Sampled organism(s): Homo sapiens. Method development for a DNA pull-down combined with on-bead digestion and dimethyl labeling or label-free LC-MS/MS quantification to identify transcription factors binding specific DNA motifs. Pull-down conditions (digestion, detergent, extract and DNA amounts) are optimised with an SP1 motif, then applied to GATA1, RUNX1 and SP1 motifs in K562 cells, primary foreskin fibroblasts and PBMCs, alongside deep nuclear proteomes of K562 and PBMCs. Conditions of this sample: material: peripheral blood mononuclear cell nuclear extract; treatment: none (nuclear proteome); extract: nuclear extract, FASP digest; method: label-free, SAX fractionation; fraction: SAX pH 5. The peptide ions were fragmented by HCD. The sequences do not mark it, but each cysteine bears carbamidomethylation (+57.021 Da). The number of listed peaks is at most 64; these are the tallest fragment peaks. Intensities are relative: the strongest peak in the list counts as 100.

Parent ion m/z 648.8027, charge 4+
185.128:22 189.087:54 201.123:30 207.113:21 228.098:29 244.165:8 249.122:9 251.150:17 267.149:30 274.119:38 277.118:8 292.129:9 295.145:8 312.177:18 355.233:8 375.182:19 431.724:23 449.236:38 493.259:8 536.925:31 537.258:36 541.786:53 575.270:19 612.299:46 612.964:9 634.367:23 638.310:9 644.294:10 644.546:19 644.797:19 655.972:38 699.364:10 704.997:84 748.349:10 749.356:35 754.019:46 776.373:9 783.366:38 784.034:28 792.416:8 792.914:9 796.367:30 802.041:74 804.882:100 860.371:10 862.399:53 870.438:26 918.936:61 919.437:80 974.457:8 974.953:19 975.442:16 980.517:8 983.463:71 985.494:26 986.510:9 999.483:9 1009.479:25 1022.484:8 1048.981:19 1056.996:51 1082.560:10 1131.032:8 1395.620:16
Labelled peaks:
m/z 312.18: y2 +HR
m/z 449.24: y3 +H
m/z 612.30: y4 +Y
m/z 749.36: y5 +H
m/z 375.18: y5++
m/z 431.72: y6++ +L
m/z 1395.62: y10
m/z 776.37: y11++ +R
m/z 804.88: y12++ +G
m/z 536.93: y12+++
m/z 862.40: y13++ +D
m/z 575.27: y13+++
m/z 918.94: y14++ +L
m/z 612.96: y14+++
m/z 983.46: y15++ +E
m/z 655.97: y15+++
m/z 1057.00: y16++ +F
m/z 705.00: y16+++
m/z 754.02: y17+++ +F
m/z 802.04: y19+++ +GS
m/z 189.09: b2 +ST
m/z 974.46: y7-NH3
m/z 796.37: y12-NH3++
m/z 974.95: y15-NH3++
m/z 228.10: b3-H2O
m/z 644.29: precursor-H2O++++
m/z 644.55: precursor-NH3++++
m/z 249.12: internal FE-CO
m/z 251.15: internal LH
m/z 267.15: internal FF-CO
m/z 274.12: internal GSF-H2O
m/z 277.12: internal FE
m/z 292.13: internal GSF
m/z 295.15: internal FF
m/z 537.26: y12+++ isotope
m/z 644.80: precursor-NH3++++ isotope
m/z 919.44: y14++ isotope
Putative peptide: STGSFFELDGRPFCELHYHHR
Match confidence: 0.99
Elemental formula: C116H162N34O33S; Theoretical neutral mass: 2591.1764 Da; Share of listed intensity explained: 73%; Protein: Leupaxin (LPXN, O60711); Protein's organism: Homo sapiens; Precursor neutral mass: 2591.182 Da; Residues the ladder does not order: S1-T2, G3-S4, P12-E15, H20-R21